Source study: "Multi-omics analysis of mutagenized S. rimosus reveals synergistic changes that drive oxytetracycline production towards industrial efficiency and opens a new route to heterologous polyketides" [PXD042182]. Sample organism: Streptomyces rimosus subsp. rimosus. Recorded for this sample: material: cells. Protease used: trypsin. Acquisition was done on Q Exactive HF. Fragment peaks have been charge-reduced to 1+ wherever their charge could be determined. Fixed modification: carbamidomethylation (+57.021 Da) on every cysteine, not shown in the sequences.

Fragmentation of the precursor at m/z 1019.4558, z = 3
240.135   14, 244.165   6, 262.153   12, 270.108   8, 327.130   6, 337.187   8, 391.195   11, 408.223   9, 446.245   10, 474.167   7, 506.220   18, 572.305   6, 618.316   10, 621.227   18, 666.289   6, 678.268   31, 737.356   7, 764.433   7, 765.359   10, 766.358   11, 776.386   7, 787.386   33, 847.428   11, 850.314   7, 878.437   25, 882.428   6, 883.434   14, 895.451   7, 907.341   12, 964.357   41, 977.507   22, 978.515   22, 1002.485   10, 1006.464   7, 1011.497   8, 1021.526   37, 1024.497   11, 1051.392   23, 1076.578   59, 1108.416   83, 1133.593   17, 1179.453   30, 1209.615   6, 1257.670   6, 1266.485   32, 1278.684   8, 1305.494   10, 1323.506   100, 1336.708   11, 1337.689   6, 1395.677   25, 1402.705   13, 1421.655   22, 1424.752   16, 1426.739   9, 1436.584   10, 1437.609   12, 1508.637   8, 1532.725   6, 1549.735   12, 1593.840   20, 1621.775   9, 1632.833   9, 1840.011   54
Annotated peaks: {"262.153": "y(2)+", "270.108": "internal-GPD", "327.130": "b(3)-H2O+", "391.195": "y(3)+", "474.167": "y(10)-NH3++", "506.220": "y(4)+", "666.289": "b(6)+", "678.268": "y(6)+", "737.356": "a(7)+", "765.359": "b(7)+", "766.358": "b(15)-H2O++", "850.314": "y(8)+", "878.437": "b(8)+", "907.341": "y(9)+", "964.357": "y(10)+", "977.507": "b(9)+", "978.515": "b(9)+ isotope", "1051.392": "y(11)+", "1076.578": "b(10)+", "1108.416": "y(12)+", "1133.593": "b(11)+", "1179.453": "y(13)+", "1266.485": "y(14)+", "1305.494": "y(15)-H2O+", "1323.506": "y(15)+", "1402.705": "b(14)+", "1436.584": "y(16)+", "1532.725": "b(15)-NH3+", "1549.735": "b(15)+"}
Candidates, best first:
  SQESPHVLVVGPDGM(+15.99)ALGSAGSGGGDGDDESR, 0.99
Modified residues: oxidation on M15; Molecular formula: C122H194N38O52S; Matched intensity: 59%; Bonds covered: 21 of 31; Precursor neutral mass: 3055.346 Da